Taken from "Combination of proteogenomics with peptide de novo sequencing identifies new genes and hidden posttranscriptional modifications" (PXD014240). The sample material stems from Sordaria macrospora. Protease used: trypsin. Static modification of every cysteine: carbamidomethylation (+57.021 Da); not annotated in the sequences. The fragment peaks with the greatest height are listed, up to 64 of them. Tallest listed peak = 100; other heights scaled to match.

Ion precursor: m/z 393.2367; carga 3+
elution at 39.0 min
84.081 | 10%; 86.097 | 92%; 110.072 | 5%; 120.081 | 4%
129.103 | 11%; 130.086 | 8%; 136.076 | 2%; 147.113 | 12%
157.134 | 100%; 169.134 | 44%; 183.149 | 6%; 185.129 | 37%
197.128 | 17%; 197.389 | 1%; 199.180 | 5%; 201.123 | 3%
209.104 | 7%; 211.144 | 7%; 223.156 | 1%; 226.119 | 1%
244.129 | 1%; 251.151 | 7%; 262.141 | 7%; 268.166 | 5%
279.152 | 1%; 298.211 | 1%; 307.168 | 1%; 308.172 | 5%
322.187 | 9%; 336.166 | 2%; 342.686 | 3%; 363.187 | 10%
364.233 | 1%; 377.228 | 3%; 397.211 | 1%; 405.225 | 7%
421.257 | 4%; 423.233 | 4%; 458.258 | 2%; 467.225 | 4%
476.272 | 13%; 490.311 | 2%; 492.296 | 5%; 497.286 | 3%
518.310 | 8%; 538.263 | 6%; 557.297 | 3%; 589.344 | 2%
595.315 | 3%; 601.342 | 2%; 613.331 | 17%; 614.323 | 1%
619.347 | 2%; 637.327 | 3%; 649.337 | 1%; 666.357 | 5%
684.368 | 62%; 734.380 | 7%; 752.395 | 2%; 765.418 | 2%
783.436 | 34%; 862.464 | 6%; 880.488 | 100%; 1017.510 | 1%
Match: AILPVAHLTDK
Confidence: 99%
Alternative assignments: -
Modifications: none
Molecular formula: C54H92N14O15
Theoretical neutral mass: 1176.6867 Da
Error: +1.4 ppm
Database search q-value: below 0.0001
From protein: rRNA biogenesis protein RRP5 (SMACR_00089, A0A8S8ZGI9)
Residues: 740-750
Species: Sordaria macrospora
Annotated peaks: immonium K-NH3 84.081, immonium L/I 86.097, immonium H 110.072, y(1)-H2O 129.103, y(1)-NH3 130.086, y(1) 147.113, a(2) 157.134, PV-CO internal 169.134, LP-CO internal 183.149, b(2) 185.129, PV internal 197.128, AH internal 209.104, LP internal 211.144, HL-CO internal 223.156, y(2)-H2O 244.129, HL internal 251.151, y(2) 262.141, PVA internal 268.166, b(3) 298.211, y(5)++ 307.168, VAH internal 308.172, AHL internal 322.187, y(6)++ 342.686, y(3) 363.187, PVAH internal 405.225, VAHL internal 421.257, AHLT internal 423.233, y(4)-H2O 458.258, HLTD internal 467.225, y(4) 476.272, y(9)++ 497.286, PVAHL internal 518.310, y(5)-H2O 595.315, y(5) 613.331, y(6)-H2O 666.357, y(6) 684.368, y(7) 783.436, y(8) 880.488